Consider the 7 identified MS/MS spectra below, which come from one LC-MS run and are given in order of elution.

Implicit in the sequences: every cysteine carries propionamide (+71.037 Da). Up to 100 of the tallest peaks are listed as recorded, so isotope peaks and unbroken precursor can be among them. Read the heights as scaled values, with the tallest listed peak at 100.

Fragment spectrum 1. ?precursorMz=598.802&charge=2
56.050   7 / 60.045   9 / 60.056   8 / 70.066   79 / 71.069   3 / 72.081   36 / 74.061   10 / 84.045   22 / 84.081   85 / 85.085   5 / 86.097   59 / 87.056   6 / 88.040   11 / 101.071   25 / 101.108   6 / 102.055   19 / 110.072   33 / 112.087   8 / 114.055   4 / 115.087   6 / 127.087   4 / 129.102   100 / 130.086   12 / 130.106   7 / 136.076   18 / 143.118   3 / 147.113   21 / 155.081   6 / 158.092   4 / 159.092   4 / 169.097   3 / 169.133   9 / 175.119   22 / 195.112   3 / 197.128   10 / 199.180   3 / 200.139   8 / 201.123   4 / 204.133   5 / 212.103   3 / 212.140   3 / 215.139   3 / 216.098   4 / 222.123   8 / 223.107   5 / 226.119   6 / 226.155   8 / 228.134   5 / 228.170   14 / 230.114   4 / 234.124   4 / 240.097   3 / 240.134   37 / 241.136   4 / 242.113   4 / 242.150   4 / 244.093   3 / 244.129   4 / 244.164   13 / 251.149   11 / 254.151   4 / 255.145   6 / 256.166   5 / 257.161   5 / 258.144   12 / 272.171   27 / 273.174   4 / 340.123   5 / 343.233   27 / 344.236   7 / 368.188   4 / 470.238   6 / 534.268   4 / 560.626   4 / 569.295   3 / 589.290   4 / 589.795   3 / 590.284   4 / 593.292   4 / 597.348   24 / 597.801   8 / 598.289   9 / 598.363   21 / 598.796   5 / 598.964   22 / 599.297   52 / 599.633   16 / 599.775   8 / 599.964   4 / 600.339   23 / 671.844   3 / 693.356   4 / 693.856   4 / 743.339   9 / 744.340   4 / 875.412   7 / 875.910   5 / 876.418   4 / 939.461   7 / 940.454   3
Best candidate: EKPVCGTTYK - confident
Monoisotopic mass: 1195.5907 Da; Share of listed intensity explained: 42%; Backbone bonds with an ion: 4 of 9; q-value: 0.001; Protein: Caprin-1 (CAPRIN1, Q14444); Organism: Homo sapiens; Precursor neutral mass: 1195.589 Da; Stretches of unproven order: E1-K2, P3-V4, G6-Y9
Fragment annotation:
  147.11 y1
  569.30 y5
  743.34 y6
  939.46 y8
  470.24 y8 2+
  258.14 b2
  129.10 y1-H2O
  130.09 y1-NH3
  240.13 b2-H2O
  102.06 a1
  590.28 p-NH3 2+
  70.07 immonium P
  72.08 immonium V
  74.06 immonium T
  84.05 immonium E-H2O
  84.08 immonium K-NH3
  101.11 immonium K
  136.08 immonium Y
  71.07 immonium P iso1
  85.09 immonium K-NH3 iso1
  130.11 y1-H2O iso1
  241.14 b2-H2O iso1
  744.34 y6 iso1

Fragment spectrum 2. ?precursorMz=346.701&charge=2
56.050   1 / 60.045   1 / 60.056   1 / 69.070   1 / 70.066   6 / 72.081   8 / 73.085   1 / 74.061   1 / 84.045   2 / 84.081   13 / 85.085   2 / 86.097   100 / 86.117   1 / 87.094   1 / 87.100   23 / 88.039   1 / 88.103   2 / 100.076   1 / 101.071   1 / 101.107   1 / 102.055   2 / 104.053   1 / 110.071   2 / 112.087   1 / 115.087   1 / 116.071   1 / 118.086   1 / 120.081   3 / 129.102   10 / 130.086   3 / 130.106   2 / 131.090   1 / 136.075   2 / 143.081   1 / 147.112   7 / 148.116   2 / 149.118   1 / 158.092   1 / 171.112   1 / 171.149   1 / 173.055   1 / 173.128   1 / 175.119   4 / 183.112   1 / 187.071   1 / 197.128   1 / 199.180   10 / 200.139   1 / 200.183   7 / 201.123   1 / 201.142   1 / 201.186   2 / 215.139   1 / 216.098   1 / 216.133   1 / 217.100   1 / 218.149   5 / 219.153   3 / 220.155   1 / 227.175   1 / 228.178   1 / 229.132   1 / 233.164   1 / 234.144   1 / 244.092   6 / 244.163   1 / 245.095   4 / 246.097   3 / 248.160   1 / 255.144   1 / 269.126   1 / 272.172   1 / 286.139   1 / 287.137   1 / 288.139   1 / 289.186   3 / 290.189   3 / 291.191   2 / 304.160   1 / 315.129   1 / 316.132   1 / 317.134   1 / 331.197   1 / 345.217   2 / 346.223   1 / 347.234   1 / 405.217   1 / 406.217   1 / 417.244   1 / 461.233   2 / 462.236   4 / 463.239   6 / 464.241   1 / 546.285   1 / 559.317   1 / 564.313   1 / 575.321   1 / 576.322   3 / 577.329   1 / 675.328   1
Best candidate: KASSTAK - probable
Monoisotopic mass: 691.3865 Da; Share of listed intensity explained: 17%; Backbone bonds with an ion: 3 of 6; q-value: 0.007; Protein: Serine/threonine-protein kinase MARK2 (MARK2, Q7KZI7); Organism: Homo sapiens; Precursor neutral mass: 691.387 Da; Stretches of unproven order: K1-A2, S3-T5
Fragment annotation:
  147.11 y1
  218.15 y2
  200.14 b2
  546.29 b6
  129.10 y1-H2O
  130.09 y1-NH3
  201.12 y2-NH3
  183.11 b2-NH3
  101.11 a1
  60.05 immonium S
  74.06 immonium T
  84.08 immonium K-NH3
  85.09 immonium K-NH3 iso1
  130.11 y1-H2O iso1
  131.09 y1-NH3 iso1
  148.12 y1 iso1
  149.12 y1 iso2

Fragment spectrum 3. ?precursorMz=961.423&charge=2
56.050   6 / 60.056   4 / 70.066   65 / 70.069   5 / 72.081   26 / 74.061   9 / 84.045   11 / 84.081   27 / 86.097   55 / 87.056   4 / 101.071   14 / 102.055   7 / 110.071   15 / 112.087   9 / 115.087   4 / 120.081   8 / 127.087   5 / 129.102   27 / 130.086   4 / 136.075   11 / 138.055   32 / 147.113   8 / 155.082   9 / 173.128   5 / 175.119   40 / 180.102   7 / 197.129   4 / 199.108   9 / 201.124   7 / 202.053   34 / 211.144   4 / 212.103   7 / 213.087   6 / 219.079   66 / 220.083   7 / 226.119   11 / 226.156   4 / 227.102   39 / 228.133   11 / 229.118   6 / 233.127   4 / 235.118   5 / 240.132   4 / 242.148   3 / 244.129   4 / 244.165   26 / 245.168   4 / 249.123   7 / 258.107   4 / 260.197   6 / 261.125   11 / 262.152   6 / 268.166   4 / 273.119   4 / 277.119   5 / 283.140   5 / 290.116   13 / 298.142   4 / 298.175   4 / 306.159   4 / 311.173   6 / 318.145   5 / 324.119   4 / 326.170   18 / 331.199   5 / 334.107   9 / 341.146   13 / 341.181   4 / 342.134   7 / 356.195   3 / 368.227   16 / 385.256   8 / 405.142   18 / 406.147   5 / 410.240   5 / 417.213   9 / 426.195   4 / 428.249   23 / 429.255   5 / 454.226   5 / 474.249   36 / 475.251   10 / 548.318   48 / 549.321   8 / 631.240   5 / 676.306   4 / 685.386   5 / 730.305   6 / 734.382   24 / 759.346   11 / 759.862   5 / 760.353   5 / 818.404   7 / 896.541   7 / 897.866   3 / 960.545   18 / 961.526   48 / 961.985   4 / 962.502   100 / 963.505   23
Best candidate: AM(ox)ADPEVQQIM(ox)SDPAMR - confident
Monoisotopic mass: 1920.8380 Da; Share of listed intensity explained: 37%; Backbone bonds with an ion: 9 of 16; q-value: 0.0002; Protein: Stress-induced-phosphoprotein 1 (STIP1, P31948); Organism: Homo sapiens; Precursor neutral mass: 1920.831 Da; Stretches of unproven order: A1-M2, P5-E6, Q8-M11, S12-D13, P14-A15
Fragment annotation:
  175.12 y1
  306.16 y2
  474.25 y4
  676.31 y6
  219.08 b2
  290.12 b3
  405.14 b4
  631.24 b6
  730.31 b7
  759.35 y7-CH4SO
  155.08 b2-CH4SO
  226.12 b3-CH4SO
  341.15 b4-CH4SO
  326.17 internal PEV
  334.11 internal M(ox)AD
  356.20 internal VQQ
  454.23 internal PEVQ
  70.07 immonium P
  72.08 immonium V
  84.05 immonium E-H2O
  86.10 immonium L/I
  101.07 immonium Q
  102.06 immonium E
  112.09 immonium R-NH3
  220.08 b2 iso1
  406.15 b4 iso1
  475.25 y4 iso1
  760.35 y7-CH4SO iso1

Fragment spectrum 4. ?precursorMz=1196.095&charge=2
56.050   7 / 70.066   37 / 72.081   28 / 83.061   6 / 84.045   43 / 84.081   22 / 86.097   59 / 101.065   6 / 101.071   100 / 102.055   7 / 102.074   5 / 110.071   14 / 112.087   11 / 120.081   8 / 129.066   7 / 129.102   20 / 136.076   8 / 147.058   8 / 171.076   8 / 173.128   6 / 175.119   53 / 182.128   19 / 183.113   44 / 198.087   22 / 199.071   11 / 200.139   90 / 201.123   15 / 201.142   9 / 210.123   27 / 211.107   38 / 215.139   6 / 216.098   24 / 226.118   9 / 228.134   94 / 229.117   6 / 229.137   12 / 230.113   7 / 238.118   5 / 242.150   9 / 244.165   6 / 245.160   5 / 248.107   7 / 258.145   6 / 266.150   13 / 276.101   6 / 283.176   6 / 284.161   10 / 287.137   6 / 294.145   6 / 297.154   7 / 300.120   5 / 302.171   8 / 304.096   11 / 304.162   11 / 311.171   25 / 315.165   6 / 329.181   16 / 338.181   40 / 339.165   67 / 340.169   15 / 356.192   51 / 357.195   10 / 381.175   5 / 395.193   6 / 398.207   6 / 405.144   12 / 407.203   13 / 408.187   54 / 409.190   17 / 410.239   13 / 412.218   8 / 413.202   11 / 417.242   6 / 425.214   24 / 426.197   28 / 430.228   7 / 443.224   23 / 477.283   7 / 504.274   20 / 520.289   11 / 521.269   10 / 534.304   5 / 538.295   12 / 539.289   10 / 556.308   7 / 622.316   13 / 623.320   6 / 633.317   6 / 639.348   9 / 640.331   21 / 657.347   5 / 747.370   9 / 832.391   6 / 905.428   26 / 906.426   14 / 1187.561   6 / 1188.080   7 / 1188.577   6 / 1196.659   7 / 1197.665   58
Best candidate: QVQSLTCEVDALKGTNESLER - confident
Monoisotopic mass: 2390.1748 Da; Share of listed intensity explained: 71%; Backbone bonds with an ion: 12 of 20; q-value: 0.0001; Protein: Vimentin (VIM, P08670); Organism: Homo sapiens; Precursor neutral mass: 2390.175 Da; Stretches of unproven order: Q1-V2, C7-K13, G14-T15
Fragment annotation:
  175.12 y1
  304.16 y2
  417.24 y3
  504.27 y4
  633.32 y5
  747.37 y6
  905.43 y8
  228.13 b2
  356.19 b3
  443.22 b4
  556.31 b5
  657.35 b6
  287.14 y2-NH3
  210.12 b2-H2O
  211.11 b2-NH3
  338.18 b3-H2O
  339.17 b3-NH3
  425.21 b4-H2O
  426.20 b4-NH3
  538.30 b5-H2O
  539.29 b5-NH3
  639.35 b6-H2O
  640.33 b6-NH3
  101.07 a1
  200.14 a2
  1187.56 p-NH3 2+
  173.13 internal SL-CO
  183.11 internal SL-H2O
  198.09 internal QS-H2O
  201.12 internal SL
  215.14 internal LT
  216.10 internal QS
  229.12 internal EV
  248.11 internal TC-CO
  276.10 internal TC
  284.16 internal SLT-H2O
  297.15 internal VQS-H2O
  302.17 internal SLT
  304.10 internal CE
  311.17 internal QSL-H2O
  315.17 internal VQS
  329.18 internal QSL
  405.14 internal TCE
  430.23 internal QSLT
  72.08 immonium V
  84.05 immonium E-H2O
  84.08 immonium K-NH3
  86.10 immonium L/I
  102.06 immonium E
  112.09 immonium R-NH3
  102.07 a1 iso1
  201.14 a2 iso1
  229.14 b2 iso1
  340.17 b3-NH3 iso1
  357.20 b3 iso1
  906.43 y8 iso1

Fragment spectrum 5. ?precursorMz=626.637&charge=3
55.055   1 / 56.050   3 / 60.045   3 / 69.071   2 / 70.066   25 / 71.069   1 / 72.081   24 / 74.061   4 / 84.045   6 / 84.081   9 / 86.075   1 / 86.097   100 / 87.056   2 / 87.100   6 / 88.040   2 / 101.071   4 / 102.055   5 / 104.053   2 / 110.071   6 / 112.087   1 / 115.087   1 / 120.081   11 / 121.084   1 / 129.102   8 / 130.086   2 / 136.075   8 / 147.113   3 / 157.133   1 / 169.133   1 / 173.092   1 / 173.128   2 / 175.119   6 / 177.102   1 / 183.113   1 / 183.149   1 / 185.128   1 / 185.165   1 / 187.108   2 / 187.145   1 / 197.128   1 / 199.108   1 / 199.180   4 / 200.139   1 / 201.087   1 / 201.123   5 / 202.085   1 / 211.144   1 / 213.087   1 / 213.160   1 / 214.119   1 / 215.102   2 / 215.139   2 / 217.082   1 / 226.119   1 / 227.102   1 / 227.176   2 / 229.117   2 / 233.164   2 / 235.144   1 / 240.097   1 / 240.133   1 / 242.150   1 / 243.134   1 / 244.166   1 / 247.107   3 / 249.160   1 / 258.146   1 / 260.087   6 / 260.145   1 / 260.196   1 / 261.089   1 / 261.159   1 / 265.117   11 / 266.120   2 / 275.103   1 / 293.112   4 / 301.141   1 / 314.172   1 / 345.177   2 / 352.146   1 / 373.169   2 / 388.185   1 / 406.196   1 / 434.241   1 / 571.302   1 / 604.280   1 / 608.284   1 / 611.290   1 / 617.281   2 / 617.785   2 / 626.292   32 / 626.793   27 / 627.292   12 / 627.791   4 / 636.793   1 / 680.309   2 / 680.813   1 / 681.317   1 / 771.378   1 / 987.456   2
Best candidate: EYLLSGDISEAEHCLK - confident
Monoisotopic mass: 1876.8877 Da; Share of listed intensity explained: 52%; Backbone bonds with an ion: 11 of 15; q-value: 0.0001; Protein: Programmed cell death protein 4 (PDCD4, Q53EL6); Organism: Homo sapiens; Precursor neutral mass: 1876.889 Da; Stretches of unproven order: E1-Y2, D7-I8, S9-E10, A11-E12
Fragment annotation:
  147.11 y1
  74.06 y1 2+
  260.20 y2
  434.24 y3
  571.30 y4
  771.38 y6
  987.46 y8
  608.28 y10 2+
  636.79 y11 2+
  680.31 y12 2+
  293.11 b2
  406.20 b3
  129.10 y1-H2O
  130.09 y1-NH3
  275.10 b2-H2O
  388.19 b3-H2O
  102.06 a1
  265.12 a2
  173.09 internal EA-CO
  173.13 internal LS-CO
  183.11 internal LS-H2O
  199.18 internal LL-CO
  201.09 internal EA
  201.12 internal LS
  217.08 internal SE
  227.18 internal LL
  229.12 internal DI
  240.13 internal LSG-H2O
  258.15 internal LSG
  260.09 internal SGD
  373.17 internal LSGD
  60.05 immonium S
  84.05 immonium E-H2O
  84.08 immonium K-NH3
  86.10 immonium L/I
  88.04 immonium D
  110.07 immonium H
  136.08 immonium Y
  87.10 immonium L/I iso1
  261.09 internal SGD iso1
  266.12 a2 iso1
  680.81 y12 2+ iso1
  681.32 y12 2+ iso2

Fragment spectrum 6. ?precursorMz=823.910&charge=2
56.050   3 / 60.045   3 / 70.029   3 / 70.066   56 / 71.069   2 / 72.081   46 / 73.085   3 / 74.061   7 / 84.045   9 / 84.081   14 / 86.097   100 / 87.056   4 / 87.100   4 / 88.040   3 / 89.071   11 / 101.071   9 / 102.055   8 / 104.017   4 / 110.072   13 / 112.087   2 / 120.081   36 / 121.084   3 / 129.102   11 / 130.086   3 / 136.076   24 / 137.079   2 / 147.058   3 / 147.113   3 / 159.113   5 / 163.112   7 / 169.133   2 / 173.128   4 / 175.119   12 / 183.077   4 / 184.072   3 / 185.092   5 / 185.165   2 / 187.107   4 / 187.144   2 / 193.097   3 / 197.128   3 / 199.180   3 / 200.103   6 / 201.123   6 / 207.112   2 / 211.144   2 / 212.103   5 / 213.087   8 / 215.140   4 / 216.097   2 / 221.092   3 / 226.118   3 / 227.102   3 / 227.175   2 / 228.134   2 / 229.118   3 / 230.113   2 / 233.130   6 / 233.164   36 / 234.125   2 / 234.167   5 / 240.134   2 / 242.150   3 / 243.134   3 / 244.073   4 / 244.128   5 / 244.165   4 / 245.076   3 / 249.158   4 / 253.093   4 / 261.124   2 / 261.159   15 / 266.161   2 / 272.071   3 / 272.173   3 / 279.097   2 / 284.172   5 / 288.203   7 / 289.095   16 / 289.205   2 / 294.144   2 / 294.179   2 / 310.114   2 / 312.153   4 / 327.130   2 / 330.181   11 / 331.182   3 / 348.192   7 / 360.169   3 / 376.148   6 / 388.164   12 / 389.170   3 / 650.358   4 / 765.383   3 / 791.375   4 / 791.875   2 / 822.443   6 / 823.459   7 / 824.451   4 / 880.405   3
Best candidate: CNVWILDGDLYHK - probable
Monoisotopic mass: 1645.7923 Da; Share of listed intensity explained: 38%; Backbone bonds with an ion: 4 of 12; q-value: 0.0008; Precursor neutral mass: 1645.805 Da; Stretches of unproven order: C1-N2, W4-Y11
Fragment annotation:
  147.11 y1
  284.17 y2
  289.10 b2
  388.16 b3
  129.10 y1-H2O
  130.09 y1-NH3
  266.16 y2-H2O
  272.07 b2-NH3
  147.06 a1
  360.17 a3
  72.08 immonium V
  84.08 immonium K-NH3
  86.10 immonium L/I
  87.06 immonium N
  88.04 immonium D
  110.07 immonium H
  136.08 immonium Y
  73.09 immonium V iso1
  87.10 immonium L/I iso1
  137.08 immonium Y iso1
  389.17 b3 iso1

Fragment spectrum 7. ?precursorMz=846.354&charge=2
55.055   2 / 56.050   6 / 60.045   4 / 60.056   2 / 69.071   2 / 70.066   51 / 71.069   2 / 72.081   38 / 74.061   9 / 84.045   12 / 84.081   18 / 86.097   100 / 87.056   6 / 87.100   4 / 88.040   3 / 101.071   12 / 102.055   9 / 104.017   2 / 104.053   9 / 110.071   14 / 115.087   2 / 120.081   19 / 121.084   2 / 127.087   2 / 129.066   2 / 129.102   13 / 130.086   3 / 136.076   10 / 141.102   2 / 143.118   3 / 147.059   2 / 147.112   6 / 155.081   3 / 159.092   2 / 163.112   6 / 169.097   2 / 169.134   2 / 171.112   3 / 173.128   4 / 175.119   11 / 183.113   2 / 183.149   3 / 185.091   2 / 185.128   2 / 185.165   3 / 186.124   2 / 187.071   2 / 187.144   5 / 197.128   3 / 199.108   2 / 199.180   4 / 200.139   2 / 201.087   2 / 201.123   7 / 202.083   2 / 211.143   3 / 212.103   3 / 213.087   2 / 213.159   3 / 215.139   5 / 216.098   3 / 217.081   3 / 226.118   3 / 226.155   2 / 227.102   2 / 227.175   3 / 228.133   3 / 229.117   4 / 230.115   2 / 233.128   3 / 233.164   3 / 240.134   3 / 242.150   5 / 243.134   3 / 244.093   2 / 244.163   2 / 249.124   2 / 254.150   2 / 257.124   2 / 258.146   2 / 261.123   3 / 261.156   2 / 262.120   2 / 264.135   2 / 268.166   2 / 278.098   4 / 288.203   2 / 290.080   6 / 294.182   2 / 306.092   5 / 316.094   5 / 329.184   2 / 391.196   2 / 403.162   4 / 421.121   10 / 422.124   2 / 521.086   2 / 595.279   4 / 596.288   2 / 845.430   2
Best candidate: MCDLVSDFDGFSER - probable
Monoisotopic mass: 1690.6967 Da; Share of listed intensity explained: 42%; Backbone bonds with an ion: 5 of 13; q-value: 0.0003; Protein: Adenylosuccinate synthetase isozyme 2 (ADSS2, P30520); Organism: Homo sapiens; Precursor neutral mass: 1690.693 Da; Stretches of unproven order: M1-C2, L4-D9, G10-F11, S12-E13
Fragment annotation:
  175.12 y1
  391.20 y3
  595.28 y5
  306.09 b2
  421.12 b3
  278.10 a2
  403.16 internal CDL
  60.05 immonium S
  72.08 immonium V
  84.05 immonium E-H2O
  86.10 immonium L/I
  88.04 immonium D
  102.06 immonium E
  104.05 immonium M
  120.08 immonium F
  87.10 immonium L/I iso1
  121.08 immonium F iso1
  422.12 b3 iso1
  596.29 y5 iso1

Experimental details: The sample comes from Homo sapiens. Proteins were proteolysed with trypsin. Mass spectrometer Q Exactive HF, fragmentation HCD.